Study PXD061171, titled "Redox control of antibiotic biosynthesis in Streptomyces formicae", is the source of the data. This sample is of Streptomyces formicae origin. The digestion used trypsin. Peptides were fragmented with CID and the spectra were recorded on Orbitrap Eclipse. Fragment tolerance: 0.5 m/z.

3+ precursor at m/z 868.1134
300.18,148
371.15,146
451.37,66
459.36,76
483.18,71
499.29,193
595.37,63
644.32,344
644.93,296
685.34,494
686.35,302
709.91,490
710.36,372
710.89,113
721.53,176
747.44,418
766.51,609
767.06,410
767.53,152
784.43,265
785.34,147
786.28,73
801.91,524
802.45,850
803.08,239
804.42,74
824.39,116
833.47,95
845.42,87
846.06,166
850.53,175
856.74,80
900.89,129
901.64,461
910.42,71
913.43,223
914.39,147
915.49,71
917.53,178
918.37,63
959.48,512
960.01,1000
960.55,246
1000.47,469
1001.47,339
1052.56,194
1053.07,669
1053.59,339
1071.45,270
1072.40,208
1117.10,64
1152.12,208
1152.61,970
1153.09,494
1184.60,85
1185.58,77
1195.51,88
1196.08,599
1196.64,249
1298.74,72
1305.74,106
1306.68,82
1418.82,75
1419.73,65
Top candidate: (tmtpro)-EDVVGIDSSVILASEVWQASGH
Match confidence: 99%
Modifications: a TMTpro tag on the N-terminus
Molecular formula: C108[13C]7H181N27[15N]2O39
Explained intensity: 55%
Bond coverage: 14 of 21
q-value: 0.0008
Source protein: Glycine--tRNA ligase (glyQS, A0A291Q815)
Organism: Streptomyces formicae
Observed mass: 2601.318 Da
Specificity: one end was not made by the enzyme
Order taken from the database: E1-V4, D7-V10, G21-H22
Assignments: 300.18 y3, 371.15 y4, 459.36 b6²⁺, 499.29 y5, 685.34 y6, 709.91 b11²⁺, 747.44 b4, 766.51 b12²⁺, 784.43 y7, 785.34 y7 13C, 802.45 b13²⁺, 804.42 b5, 845.42 b14²⁺, 913.43 y8, 914.39 y8 13C, 917.53 b6, 918.37 b6 13C, 960.01 b16²⁺, 1000.47 y9, 1001.47 y9 13C, 1052.56 b17²⁺, 1071.45 y10, 1072.40 y10 13C, 1152.61 b19²⁺, 1184.60 y11, 1185.58 y11 13C, 1196.08 b20²⁺, 1305.74 b10, 1306.68 b10 13C, 1418.82 b11, 1419.73 b11 13C